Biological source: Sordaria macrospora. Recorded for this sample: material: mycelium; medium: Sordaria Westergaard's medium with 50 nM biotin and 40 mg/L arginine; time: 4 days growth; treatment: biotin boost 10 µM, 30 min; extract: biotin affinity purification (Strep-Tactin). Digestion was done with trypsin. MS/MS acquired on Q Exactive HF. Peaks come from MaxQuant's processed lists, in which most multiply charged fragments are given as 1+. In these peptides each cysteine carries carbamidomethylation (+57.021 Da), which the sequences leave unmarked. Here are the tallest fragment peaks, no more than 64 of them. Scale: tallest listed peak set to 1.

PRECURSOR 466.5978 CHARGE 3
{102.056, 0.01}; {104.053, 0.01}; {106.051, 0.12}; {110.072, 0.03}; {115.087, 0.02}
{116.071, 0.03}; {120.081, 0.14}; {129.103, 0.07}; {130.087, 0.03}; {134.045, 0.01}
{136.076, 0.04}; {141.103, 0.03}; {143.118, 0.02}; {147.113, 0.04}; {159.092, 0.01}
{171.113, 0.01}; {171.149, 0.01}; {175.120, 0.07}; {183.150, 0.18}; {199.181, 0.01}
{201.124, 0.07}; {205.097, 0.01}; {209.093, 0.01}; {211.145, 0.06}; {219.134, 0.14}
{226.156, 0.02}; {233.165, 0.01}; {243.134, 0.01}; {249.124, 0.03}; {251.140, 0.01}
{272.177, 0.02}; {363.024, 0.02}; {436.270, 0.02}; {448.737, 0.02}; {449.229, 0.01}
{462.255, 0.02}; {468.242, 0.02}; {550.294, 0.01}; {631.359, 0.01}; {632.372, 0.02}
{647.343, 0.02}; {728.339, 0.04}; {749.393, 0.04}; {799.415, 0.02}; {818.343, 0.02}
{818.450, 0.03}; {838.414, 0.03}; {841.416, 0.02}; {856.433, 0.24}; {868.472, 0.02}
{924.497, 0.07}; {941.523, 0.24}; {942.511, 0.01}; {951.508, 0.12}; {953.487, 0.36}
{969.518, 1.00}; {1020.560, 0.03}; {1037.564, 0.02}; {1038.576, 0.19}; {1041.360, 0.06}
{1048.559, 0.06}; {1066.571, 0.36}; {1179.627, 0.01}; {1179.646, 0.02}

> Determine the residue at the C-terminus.
S (serine).

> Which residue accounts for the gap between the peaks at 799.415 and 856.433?
The difference is 57.018, which corresponds to glycine (G), residue mass 57.021.

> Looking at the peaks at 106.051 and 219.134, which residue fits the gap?
Gap: 113.083 | Match: leucine or isoleucine (L/I) | Residue mass: 113.084

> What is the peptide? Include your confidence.
KLGHSEFGLPILS
Conf.: 99%

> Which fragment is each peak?
102.056,imm. E
106.051,y1
110.072,imm. H
120.081,imm. F
141.103,b3-H2O++
143.118,internal LG-CO
171.113,internal LG
183.150,internal LP-CO
201.124,y2-H2O
205.097,internal FG
211.145,internal LP
219.134,y2
436.270,b4
550.294,y10++
799.415,b7
856.433,b8
941.523,a9
951.508,b9-H2O
969.518,b9
1038.576,a10
1048.559,b10-H2O
1066.571,b10
1179.646,b11

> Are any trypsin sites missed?
The chain stayed uncut after K1, which makes 1.

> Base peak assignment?
For m/z 969.518, the assignment is b9: the first 9 residues (KLGHSEFGL), charge 1+.